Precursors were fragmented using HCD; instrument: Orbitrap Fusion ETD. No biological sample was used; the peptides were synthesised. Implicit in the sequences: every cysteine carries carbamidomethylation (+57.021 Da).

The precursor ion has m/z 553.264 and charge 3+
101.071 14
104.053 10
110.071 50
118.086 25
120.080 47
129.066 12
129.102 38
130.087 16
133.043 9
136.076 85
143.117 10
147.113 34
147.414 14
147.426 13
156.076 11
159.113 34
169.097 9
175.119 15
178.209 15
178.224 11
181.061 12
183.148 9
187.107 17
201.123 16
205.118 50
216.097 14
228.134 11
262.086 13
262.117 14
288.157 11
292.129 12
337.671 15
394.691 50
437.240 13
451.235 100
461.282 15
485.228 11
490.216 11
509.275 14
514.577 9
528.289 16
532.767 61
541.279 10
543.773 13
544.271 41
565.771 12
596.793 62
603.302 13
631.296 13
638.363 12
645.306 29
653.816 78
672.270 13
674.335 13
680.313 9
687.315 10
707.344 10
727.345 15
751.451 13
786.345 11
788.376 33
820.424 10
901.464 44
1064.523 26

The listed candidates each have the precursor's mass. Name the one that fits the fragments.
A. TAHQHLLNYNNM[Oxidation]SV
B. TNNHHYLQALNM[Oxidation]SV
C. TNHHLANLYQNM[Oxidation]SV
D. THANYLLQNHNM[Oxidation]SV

Answer: C

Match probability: 99%
Labelled peaks: 101.071: immonium Q | 104.053: immonium M | 110.071: immonium H | 118.086: y1 | 136.076: immonium Y | 187.107: y2-H2O | 205.118: y2 | 216.097: b2 | 228.134: int. NL | 262.086: int. NM[Oxidation] | 288.157: y3-CH4SO | 292.129: int. YQ | 337.671: b6 2+ | 394.691: b7 2+ | 451.235: b8 2+ | 490.216: b4 | 532.767: b9 2+ | 596.793: b10 2+ | 603.302: b5 | 645.306: b11-NH3 2+ | 653.816: b11 2+ | 674.335: b6 | 727.345: b12 2+ | 788.376: b7 | 901.464: b8 | 1064.523: b9